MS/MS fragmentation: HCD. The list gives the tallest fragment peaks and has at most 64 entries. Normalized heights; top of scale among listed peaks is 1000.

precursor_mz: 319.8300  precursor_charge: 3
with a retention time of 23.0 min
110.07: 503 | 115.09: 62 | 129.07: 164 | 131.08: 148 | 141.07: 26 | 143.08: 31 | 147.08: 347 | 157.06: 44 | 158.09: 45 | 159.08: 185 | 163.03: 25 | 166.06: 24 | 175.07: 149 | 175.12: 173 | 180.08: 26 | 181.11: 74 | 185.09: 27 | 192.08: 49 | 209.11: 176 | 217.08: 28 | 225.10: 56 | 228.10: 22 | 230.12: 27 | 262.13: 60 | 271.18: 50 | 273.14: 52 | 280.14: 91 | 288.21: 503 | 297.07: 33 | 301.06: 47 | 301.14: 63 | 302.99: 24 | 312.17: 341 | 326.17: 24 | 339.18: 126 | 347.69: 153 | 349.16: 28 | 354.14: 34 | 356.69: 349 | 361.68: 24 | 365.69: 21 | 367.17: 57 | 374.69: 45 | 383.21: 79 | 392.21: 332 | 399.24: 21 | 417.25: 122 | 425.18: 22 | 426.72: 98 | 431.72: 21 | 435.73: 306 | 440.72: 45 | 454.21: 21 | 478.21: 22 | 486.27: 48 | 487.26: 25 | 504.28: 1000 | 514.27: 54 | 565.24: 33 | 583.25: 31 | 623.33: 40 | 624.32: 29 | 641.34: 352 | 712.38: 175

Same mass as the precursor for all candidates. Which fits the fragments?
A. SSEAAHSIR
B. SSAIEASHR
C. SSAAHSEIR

It's C: SSAAHSEIR.

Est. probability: 90%
Matched peaks: imm H 110.07; int AA-CO 115.09; int SA-CO 131.08; int SA-H2O 141.07; int AA 143.08; a2 147.08; b2-H2O 157.06; y1-NH3 158.09; int SA 159.08; b2 175.07; y1 175.12; int AH-CO 181.11; int AH 209.11; int SE 217.08; int HS 225.10; b3-H2O 228.10; int SAA 230.12; y2-NH3 271.18; int AAH 280.14; y2 288.21; y5-H2O 2+ 312.17; y6-H2O 2+ 347.69; int HSE 354.14; y6 2+ 356.69; int SAAH 367.17; y7-H2O 2+ 383.21; y7 2+ 392.21; y3-H2O 399.24; y3 417.25; int AHSE 425.18; y8-H2O 2+ 426.72; y8 2+ 435.73; b5 454.21; y4-H2O 486.27; y4-NH3 487.26; y4 504.28; y5-H2O 623.33; y5-NH3 624.32; y5 641.34; y6 712.38